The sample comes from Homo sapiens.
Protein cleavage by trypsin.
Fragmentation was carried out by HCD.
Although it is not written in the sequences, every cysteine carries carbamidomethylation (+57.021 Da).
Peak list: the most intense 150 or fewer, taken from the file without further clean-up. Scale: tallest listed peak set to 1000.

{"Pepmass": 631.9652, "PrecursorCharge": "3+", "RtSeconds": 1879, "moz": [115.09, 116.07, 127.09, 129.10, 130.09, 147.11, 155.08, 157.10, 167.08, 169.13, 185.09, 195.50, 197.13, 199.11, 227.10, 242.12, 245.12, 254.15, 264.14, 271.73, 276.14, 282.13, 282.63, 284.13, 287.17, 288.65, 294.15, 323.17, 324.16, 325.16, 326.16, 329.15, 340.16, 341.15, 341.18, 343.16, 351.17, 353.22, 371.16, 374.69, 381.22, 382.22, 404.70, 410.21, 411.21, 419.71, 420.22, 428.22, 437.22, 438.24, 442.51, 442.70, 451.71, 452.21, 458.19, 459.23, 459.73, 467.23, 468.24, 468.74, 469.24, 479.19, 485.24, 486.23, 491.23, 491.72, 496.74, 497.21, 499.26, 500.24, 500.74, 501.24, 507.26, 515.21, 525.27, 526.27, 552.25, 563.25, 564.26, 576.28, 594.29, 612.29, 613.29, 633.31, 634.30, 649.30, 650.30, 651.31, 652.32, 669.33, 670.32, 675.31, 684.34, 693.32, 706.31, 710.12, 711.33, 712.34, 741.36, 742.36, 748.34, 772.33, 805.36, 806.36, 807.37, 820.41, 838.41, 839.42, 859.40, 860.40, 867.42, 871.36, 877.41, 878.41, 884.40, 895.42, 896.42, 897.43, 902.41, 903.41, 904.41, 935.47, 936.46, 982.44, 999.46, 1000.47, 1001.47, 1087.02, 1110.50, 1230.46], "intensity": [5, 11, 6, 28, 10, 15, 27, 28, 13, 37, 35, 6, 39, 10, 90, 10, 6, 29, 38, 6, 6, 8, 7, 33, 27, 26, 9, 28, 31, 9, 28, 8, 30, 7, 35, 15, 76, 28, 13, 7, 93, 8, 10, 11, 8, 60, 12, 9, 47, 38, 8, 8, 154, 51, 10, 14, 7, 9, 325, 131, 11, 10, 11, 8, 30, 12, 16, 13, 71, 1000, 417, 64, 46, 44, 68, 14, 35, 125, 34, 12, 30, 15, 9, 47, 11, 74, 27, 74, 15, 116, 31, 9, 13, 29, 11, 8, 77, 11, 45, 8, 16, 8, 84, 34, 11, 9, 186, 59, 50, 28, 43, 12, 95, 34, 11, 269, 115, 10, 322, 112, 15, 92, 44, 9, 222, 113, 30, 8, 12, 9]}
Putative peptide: PSPVGSSGPEPPGGQPDGM[Oxidation]K
Confidence: 0.99
Close rivals: none close
Modified residues: oxidation on M19
Formula: C79H124N22O30S
Precursor mass error: +8.6 ppm
Matched intensity: 88%
Cleavages seen: 13 of 19
Taxon: Homo sapiens
Precursor neutral mass: 1892.874 Da
Order not fixed by the main ion series: P1-S2, P3-V4, S7-G8, P9-E10, G14-Q15, P16-D17
What each peak is: {"147.11": "y1", "294.15": "y2", "351.17": "y3", "563.25": "y5", "282.13": "y5^2", "748.34": "y7", "805.36": "y8", "902.41": "y9", "451.71": "y9^2", "999.46": "y10", "500.24": "y10^2", "185.09": "b2", "381.22": "b4", "438.24": "b5", "525.27": "b6", "669.33": "b8", "895.42": "b10", "129.10": "y1-18", "130.09": "y1-17", "287.17": "y3-64", "499.26": "y5-64", "741.36": "y8-64", "838.41": "y9-64", "884.40": "y9-18", "419.71": "y9-64^2", "442.70": "y9-18^2", "935.47": "y10-64", "982.44": "y10-17", "468.24": "y10-64^2", "491.23": "y10-18^2", "491.72": "y10-17^2", "1110.50": "y11-18", "167.08": "b2-18", "264.14": "b3-18", "507.26": "b6-18", "594.29": "b7-18", "651.31": "b8-18", "877.41": "b10-18", "157.10": "a2", "254.15": "a3", "353.22": "a4", "867.42": "a10", "127.09": "GP-28 internal", "155.08": "GP internal", "169.13": "PV-28 internal", "197.13": "PV internal", "199.11": "PE-28 internal", "227.10": "PE internal", "242.12": "SGP internal", "284.13": "GPE internal", "324.16": "PEP internal", "329.15": "SSGP internal", "340.16": "PGGQ internal", "341.15": "QPD internal", "341.18": "SPVG internal", "371.16": "SGPE internal", "428.22": "PVGSS internal", "437.22": "PPGGQ internal", "485.24": "PVGSSG internal", "552.25": "PGGQPD internal", "382.22": "b4 M+1", "452.21": "y9^2 M+1", "468.74": "y10-64^2 M+1", "469.24": "y10-64^2 M+2", "500.74": "y10^2 M+1", "501.24": "y10^2 M+2", "526.27": "b6 M+1", "564.26": "y5 M+1", "652.32": "b8-18 M+1", "670.32": "b8 M+1", "742.36": "y8-64 M+1", "806.36": "y8 M+1", "807.37": "y8 M+2", "839.42": "y9-64 M+1", "878.41": "b10-18 M+1", "896.42": "b10 M+1", "897.43": "b10 M+2", "903.41": "y9 M+1", "904.41": "y9 M+2", "936.46": "y10-64 M+1", "1000.47": "y10 M+1", "1001.47": "y10 M+2"}